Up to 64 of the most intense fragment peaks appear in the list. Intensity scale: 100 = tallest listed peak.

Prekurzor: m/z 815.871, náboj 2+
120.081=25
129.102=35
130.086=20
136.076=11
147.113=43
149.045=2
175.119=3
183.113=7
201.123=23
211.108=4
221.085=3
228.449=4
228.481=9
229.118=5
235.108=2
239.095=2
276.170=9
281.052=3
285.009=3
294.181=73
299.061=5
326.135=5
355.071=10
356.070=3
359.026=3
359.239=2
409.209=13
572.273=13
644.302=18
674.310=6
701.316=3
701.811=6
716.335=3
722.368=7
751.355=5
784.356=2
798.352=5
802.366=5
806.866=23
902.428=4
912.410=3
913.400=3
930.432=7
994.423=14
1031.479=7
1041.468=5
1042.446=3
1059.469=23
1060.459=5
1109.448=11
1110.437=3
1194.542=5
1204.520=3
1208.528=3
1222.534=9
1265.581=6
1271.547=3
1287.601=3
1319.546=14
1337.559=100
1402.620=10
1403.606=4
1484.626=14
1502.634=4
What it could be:
1. EVDSSRQQEYDFK, 99%
Modifications: none
Explained intensity: 82%
Bond coverage: 10 of 12
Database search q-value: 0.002
From protein: Lamin-B2 (LMNB2, Q03252)
Location: 243-255
Precursor neutral mass: 1629.727 Da
What each peak is: b11 = 1337.559, y2 = 294.181, y1 = 147.113, y1-H2O = 129.102, immonium F = 120.081, p-H2O^2 = 806.866, a2 = 201.123, b9 = 1059.469, y1-NH3 = 130.086, y10^2 = 644.302, b12 = 1484.626, b11-H2O = 1319.546, y3 = 409.209, y4 = 572.273, immonium Y = 136.076, y11 = 1402.620, b10 = 1222.534, y2-H2O = 276.170, b8 = 930.432, a9 = 1031.479, b6 = 674.310, y11^2 = 701.811, a10 = 1194.542, b3-H2O = 326.135, b9-H2O = 1041.468, y12^2 = 751.355, b7 = 802.366, b2 = 229.118, b2-H2O = 211.108, a8 = 902.428, y5 = 701.316, y10 = 1287.601, b9-NH3 = 1042.446, b10-H2O = 1204.520, b8-NH3 = 913.400, b8-H2O = 912.410, b7-H2O = 784.356

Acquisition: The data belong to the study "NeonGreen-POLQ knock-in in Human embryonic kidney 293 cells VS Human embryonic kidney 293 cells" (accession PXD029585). The sample was prepared from Homo sapiens. Conditions of this sample: strain: HEK-293T; material: nuclear extract; extract: mNeonGreen-Trap immunoprecipitation. Proteolysis: trypsin. Setup: Orbitrap Exploris 480, HCD.